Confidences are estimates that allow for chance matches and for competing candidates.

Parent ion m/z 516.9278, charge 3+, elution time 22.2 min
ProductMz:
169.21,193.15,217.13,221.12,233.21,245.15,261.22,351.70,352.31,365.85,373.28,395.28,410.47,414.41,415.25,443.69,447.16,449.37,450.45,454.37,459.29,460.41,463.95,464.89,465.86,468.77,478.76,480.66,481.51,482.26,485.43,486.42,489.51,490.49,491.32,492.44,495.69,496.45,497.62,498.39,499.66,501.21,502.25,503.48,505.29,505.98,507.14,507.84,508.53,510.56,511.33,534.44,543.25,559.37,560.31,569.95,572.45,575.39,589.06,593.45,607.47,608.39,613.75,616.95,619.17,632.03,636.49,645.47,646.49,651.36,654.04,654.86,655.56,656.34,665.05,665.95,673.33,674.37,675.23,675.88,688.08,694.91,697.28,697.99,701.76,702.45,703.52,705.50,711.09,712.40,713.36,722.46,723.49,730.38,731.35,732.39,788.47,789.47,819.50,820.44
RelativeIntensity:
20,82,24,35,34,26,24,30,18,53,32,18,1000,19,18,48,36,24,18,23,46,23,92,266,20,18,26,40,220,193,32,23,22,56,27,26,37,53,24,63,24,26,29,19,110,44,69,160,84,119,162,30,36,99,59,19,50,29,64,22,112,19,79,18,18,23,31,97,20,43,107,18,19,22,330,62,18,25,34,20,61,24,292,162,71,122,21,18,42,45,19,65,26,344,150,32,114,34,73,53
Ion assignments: y3 = 373.28, y5 = 559.37, y6 = 722.46, y7 = 819.50, y7²⁺ = 410.47, y10²⁺ = 607.47, y11²⁺ = 665.05, b2 = 221.12, b6 = 730.38, b11²⁺ = 645.47, a2 = 193.15, precursor-H2O³⁺ = 511.33, y6 iso1 = 723.49, b6 iso1 = 731.35
Candidate: GYDKEHPYGELLK (99%)
PTMs: none | Molecular formula: C71H105N17O22 | Precursor error: -0.3 ppm | Precursor neutral mass: 1547.762 Da | Stretches of unproven order: G1-Y2, K4-H6, G9-E10, L12-K13

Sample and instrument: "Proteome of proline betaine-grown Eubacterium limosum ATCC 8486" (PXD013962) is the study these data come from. Organism(s): Eubacterium limosum. Recorded for this sample: strain: ATCC 8486; material: cells; medium: defined medium with 50 mM proline betaine; treatment: growth substrate proline betaine. Proteins were digested with trypsin. Spectra were acquired on Orbitrap Fusion. Fragment m/z values are accurate only to about 0.5.